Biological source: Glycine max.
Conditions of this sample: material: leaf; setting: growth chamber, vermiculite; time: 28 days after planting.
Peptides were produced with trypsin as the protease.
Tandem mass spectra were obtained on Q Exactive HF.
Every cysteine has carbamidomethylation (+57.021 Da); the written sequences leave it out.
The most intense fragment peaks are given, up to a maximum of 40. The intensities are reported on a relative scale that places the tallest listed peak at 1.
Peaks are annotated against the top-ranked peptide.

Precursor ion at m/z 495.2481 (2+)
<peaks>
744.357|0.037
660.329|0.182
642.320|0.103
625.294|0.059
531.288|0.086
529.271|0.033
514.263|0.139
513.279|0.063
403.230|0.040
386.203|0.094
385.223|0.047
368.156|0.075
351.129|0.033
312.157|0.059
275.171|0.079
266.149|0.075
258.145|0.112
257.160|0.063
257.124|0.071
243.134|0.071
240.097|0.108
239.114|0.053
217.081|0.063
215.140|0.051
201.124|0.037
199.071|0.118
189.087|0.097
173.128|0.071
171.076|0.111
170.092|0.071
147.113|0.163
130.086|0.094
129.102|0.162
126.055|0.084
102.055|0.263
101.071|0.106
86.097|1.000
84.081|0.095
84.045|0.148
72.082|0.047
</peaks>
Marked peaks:
ion	m/z
Imm-E-18	84.045
Imm-K-17	84.081
Imm-L/I	86.097
Imm-Q	101.071
a(1)	102.055
y(1)-18	129.102
y(1)-17	130.086
y(1)	147.113
internal SL-28	173.128
a(2)	189.087
b(2)-18	199.071
internal SL	201.124
internal LE-28	215.140
b(2)	217.081
internal LE	243.134
internal QQ	257.124
y(2)-18	257.160
y(2)-17	258.145
y(4)^2	266.149
y(2)	275.171
b(3)-18	312.157
y(3)-17	386.203
y(3)	403.230
y(4)-18	513.279
y(4)-17	514.263
y(4)	531.288
y(5)-18	642.320
y(5)	660.329
Assignment: ESLEQQQK
Match probability: 99%
Close rivals: none
PTMs: none
Theoretical neutral mass: 988.4825 Da
Error: -0.9 ppm
Backbone bonds with an ion: 6 of 7
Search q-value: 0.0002
Order taken from the database: E1-S2